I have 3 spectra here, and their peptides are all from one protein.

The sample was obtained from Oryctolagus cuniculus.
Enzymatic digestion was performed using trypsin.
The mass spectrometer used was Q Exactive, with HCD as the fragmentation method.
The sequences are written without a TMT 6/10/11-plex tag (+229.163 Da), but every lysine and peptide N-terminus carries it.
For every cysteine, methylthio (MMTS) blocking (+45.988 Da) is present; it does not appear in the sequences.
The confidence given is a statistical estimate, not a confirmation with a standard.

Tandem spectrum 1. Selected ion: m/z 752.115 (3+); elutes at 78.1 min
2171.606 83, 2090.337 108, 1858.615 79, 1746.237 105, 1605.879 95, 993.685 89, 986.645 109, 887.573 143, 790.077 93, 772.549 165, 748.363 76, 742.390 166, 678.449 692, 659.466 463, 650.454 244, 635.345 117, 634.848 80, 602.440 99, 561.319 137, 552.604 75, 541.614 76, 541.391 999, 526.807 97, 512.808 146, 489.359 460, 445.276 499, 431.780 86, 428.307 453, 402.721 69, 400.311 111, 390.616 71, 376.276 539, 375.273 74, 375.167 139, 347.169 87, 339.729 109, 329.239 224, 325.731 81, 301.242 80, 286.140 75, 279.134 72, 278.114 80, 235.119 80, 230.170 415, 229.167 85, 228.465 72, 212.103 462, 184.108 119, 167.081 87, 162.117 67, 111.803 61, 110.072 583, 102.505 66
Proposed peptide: VVLHPNYSEVDIGLIK (99%)
Interpreted peaks:
2171.606 83 (none), 2090.337 108 (none), 1858.615 79 (none), 1746.237 105 (none), 1605.879 95 (none), 993.685 89 (none), 986.645 109 (y7), 887.573 143 (y6), 790.077 93 (none), 772.549 165 (y5), 748.363 76 (none), 742.390 166 (none), 678.449 692 (b4), 659.466 463 (y4), 650.454 244 (a4), 635.345 117 (b9^2+i), 634.848 80 (b9^2), 602.440 99 (y3), 561.319 137 (b8-18^2), 552.604 75 (none), 541.614 76 (none), 541.391 999 (b3), 526.807 97 (b7^2), 512.808 146 (none), 489.359 460 (y2), 445.276 499 (b6^2), 431.780 86 (none), 428.307 453 (b2), 402.721 69 (none), 400.311 111 (a2), 390.616 71 (none), 376.276 539 (y1), 375.273 74 (none), 375.167 139 (int(PNY)), 347.169 87 (none), 339.729 109 (b4^2), 329.239 224 (b1), 325.731 81 (none), 301.242 80 (a1), 286.140 75 (int(DIG)), 279.134 72 (none), 278.114 80 (int(NY)), 235.119 80 (int(HP)), 230.170 415 (intact tag), 229.167 85 (none), 228.465 72 (none), 212.103 462 (int(PN)), 184.108 119 (int(PN-28)), 167.081 87 (none), 162.117 67 (none), 111.803 61 (none), 110.072 583 (imm H), 102.505 66 (none)

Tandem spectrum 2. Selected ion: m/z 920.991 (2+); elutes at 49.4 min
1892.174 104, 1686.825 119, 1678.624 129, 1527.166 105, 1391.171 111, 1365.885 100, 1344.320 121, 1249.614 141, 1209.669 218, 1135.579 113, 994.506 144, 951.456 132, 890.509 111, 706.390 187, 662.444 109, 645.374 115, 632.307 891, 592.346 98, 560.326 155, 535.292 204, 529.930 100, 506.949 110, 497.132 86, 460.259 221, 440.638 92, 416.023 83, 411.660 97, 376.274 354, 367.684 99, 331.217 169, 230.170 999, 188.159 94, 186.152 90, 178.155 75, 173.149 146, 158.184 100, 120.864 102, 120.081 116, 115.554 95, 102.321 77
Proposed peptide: TEGDGVYALNSEK (99%)
Interpreted peaks:
1892.174 104 (none), 1686.825 119 (none), 1678.624 129 (none), 1527.166 105 (none), 1391.171 111 (none), 1365.885 100 (none), 1344.320 121 (none), 1249.614 141 (b10), 1209.669 218 (y9), 1135.579 113 (b9), 994.506 144 (none), 951.456 132 (b7), 890.509 111 (y6), 706.390 187 (y4), 662.444 109 (none), 645.374 115 (none), 632.307 891 (b4), 592.346 98 (y3), 560.326 155 (none), 535.292 204 (none), 529.930 100 (none), 506.949 110 (none), 497.132 86 (none), 460.259 221 (b2), 440.638 92 (none), 416.023 83 (none), 411.660 97 (none), 376.274 354 (y1), 367.684 99 (none), 331.217 169 (b1), 230.170 999 (intact tag), 188.159 94 (none), 186.152 90 (none), 178.155 75 (none), 173.149 146 (none), 158.184 100 (none), 120.864 102 (none), 120.081 116 (none), 115.554 95 (none), 102.321 77 (none)

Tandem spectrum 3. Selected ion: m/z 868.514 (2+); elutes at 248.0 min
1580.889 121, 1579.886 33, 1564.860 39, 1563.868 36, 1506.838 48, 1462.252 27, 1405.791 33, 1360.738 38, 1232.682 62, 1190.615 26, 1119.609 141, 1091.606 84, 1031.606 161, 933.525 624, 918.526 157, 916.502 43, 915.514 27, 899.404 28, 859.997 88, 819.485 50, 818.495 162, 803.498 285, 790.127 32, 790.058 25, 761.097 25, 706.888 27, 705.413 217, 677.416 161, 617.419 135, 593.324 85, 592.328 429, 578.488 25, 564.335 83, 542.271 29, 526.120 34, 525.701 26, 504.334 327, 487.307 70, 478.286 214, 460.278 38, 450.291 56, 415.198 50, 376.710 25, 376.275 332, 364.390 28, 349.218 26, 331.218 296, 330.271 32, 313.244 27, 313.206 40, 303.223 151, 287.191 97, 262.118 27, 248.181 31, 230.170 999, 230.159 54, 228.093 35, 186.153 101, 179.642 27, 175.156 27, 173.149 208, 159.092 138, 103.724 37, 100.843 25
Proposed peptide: TFNILDWIQK (99%)
Interpreted peaks:
1580.889 121 (none), 1579.886 33 (none), 1564.860 39 (none), 1563.868 36 (none), 1506.838 48 (none), 1462.252 27 (none), 1405.791 33 (y9), 1360.738 38 (b9), 1232.682 62 (b8), 1190.615 26 (none), 1119.609 141 (b7), 1091.606 84 (a7), 1031.606 161 (y6), 933.525 624 (b6), 918.526 157 (y5), 916.502 43 (b6-17), 915.514 27 (b6-18), 899.404 28 (none), 859.997 88 (precursor-17^2), 819.485 50 (none), 818.495 162 (b5), 803.498 285 (y4), 790.127 32 (none), 790.058 25 (none), 761.097 25 (none), 706.888 27 (none), 705.413 217 (b4), 677.416 161 (a4), 617.419 135 (y3), 593.324 85 (none), 592.328 429 (b3), 578.488 25 (none), 564.335 83 (a3), 542.271 29 (none), 526.120 34 (none), 525.701 26 (none), 504.334 327 (y2), 487.307 70 (y2-17), 478.286 214 (b2), 460.278 38 (b2-18), 450.291 56 (a2), 415.198 50 (int(LDW)), 376.710 25 (none), 376.275 332 (y1), 364.390 28 (none), 349.218 26 (none), 331.218 296 (b1), 330.271 32 (none), 313.244 27 (none), 313.206 40 (none), 303.223 151 (a1), 287.191 97 (none), 262.118 27 (int(FN)), 248.181 31 (none), 230.170 999 (intact tag), 230.159 54 (none), 228.093 35 (none), 186.153 101 (none), 179.642 27 (none), 175.156 27 (none), 173.149 208 (none), 159.092 138 (imm W), 103.724 37 (none), 100.843 25 (none)

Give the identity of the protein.
Haptoglobin (HP, P19007).

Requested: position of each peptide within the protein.
TEGDGVYALNSEK (60-72), VVLHPNYSEVDIGLIK (177-192), TFNILDWIQK (333-342).

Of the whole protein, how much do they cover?
Out of 347 residues, 39; that is 11%.